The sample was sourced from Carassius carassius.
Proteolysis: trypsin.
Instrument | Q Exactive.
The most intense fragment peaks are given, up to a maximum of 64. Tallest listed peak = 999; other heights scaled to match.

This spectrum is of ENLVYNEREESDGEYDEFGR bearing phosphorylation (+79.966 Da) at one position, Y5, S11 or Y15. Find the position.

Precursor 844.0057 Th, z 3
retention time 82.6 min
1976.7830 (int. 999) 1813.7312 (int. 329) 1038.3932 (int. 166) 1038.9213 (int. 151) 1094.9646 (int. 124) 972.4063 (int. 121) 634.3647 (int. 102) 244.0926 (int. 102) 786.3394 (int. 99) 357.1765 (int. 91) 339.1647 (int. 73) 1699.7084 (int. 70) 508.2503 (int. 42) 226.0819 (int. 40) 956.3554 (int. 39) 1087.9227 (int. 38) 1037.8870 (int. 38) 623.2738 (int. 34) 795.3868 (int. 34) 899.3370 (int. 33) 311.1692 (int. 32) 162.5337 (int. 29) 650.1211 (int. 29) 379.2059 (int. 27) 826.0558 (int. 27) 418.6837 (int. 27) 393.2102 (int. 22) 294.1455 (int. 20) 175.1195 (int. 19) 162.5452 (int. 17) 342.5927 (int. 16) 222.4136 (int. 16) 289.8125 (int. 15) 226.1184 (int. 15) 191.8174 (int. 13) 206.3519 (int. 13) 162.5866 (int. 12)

The modification resides on S11; written in full, ENLVYNEREES[+79.9663]DGEYDEFGR. It is S11, and not Y15, that fits y6 at 786.3394 and y8 at 972.4063. Take y14²⁺ at 899.3370 and y15²⁺ at 956.3554: this evidence fits S11 and not Y5.

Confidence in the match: 99%
Marked peaks: 1976.78 is y16-H3PO4, 1813.73 is y15-H3PO4, 1094.96 is y18-H3PO4²⁺, 972.41 is y8, 244.09 is b2, 786.34 is y6, 357.18 is b3, 339.16 is b3-H2O, 508.25 is y4, 226.08 is b2-H2O, 956.36 is y15²⁺, 1037.89 is y16²⁺, 623.27 is y5, 899.34 is y14²⁺, 379.21 is y3, 175.12 is y1